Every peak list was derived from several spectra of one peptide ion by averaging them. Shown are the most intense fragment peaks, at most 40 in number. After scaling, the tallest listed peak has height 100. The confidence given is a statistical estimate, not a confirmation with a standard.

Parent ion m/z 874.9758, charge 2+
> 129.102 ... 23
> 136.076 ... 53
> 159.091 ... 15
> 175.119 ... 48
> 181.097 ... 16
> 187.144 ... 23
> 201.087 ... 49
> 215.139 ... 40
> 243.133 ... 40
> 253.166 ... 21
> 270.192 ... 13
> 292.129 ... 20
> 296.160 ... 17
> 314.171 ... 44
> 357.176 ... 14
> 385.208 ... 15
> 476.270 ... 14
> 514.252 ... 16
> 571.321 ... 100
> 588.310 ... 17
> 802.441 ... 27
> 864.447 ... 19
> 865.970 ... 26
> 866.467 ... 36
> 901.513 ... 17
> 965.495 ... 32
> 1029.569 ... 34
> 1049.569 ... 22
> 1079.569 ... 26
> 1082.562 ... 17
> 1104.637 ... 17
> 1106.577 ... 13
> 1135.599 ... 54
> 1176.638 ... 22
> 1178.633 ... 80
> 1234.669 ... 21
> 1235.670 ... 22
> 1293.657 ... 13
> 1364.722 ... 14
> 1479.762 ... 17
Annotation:
136.076  Imm-Y
159.091  Imm-W
175.119  y1
253.166  b2-NH3
270.192  b2
314.171  int VDV
571.321  b5
865.970  prec-H2O++
866.467  prec-NH3++
1079.569  y10
1178.633  y11
1293.657  y12
1479.762  y14
Best candidate: IRSVDVGTWIAGVGYR - 90%
Molecular formula: C79H125N23O22
Explained intensity: 44%
Backbone bonds with an ion: 5 of 15
Protein: Outer membrane protein X (ompX, P0A917)
Location: 155-170
Organism: Escherichia coli
Residues whose order the peaks leave open: I1-R2, S3-V4, G7-Y15

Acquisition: Sampled organism(s): Escherichia coli. Which fragmentation method? HCD.